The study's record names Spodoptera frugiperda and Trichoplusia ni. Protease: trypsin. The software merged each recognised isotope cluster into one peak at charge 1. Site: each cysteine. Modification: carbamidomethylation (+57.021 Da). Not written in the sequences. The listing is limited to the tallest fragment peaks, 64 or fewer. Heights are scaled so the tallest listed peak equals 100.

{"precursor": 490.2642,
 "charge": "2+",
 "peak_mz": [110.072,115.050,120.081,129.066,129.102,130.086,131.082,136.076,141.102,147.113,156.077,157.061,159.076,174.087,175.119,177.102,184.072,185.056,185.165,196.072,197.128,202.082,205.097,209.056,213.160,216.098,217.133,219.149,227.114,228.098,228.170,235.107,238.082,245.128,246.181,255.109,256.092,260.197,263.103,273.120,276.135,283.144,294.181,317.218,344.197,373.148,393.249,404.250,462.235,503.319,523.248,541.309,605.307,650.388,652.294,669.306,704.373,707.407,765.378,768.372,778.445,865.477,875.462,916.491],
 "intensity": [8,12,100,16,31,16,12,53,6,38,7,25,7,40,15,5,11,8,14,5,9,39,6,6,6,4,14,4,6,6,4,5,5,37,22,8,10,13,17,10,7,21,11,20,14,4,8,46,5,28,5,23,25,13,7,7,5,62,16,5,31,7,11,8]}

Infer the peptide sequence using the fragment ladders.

Neutral precursor mass: 978.514 Da, from m/z 490.2642 at charge 2+.

Here is the y series, read from the C-terminus and starting from water plus a proton (19.018):
y1 147.113: +128.095 = K
y2 260.197: +113.084 = L/I
y3 317.218: +57.021 = G
y4 404.250: +87.032 = S
y5 503.319: +99.069 = V
y6 650.388: +147.069 = F
y7 707.407: +57.019 = G
y8 778.445: +71.038 = A
y9 865.477: +87.032 = S
The gap from the last y ion to the whole peptide (MH+) is 114.04, which corresponds to N

For the b series, read from the N-terminus and start from a proton (1.007):
b2 202.082: +201.075 = a gap that could be N + S
b3 273.120: +71.038 = A

The matched peptide is NSAGFVSGLK, calculated mass 978.513 Da. The masses do not tell L from I, so that choice is not read from the ladders.

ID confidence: confident, 99%
Peak identities: 120.08 (F immonium); 129.07 (AG internal); 129.10 (y1-H2O); 130.09 (y1-NH3); 131.08 (SA-CO internal); 147.11 (y1); 159.08 (SA internal); 174.09 (a2); 177.10 (GF-CO internal); 184.07 (b2-H2O); 185.06 (b2-NH3); 202.08 (b2); 205.10 (GF internal); 216.10 (SAG internal); 255.11 (b3-H2O); 256.09 (b3-NH3); 260.20 (y2); 273.12 (b3); 276.14 (AGF internal); 317.22 (y3); 404.25 (y4); 503.32 (y5); 650.39 (y6); 707.41 (y7); 778.45 (y8); 865.48 (y9)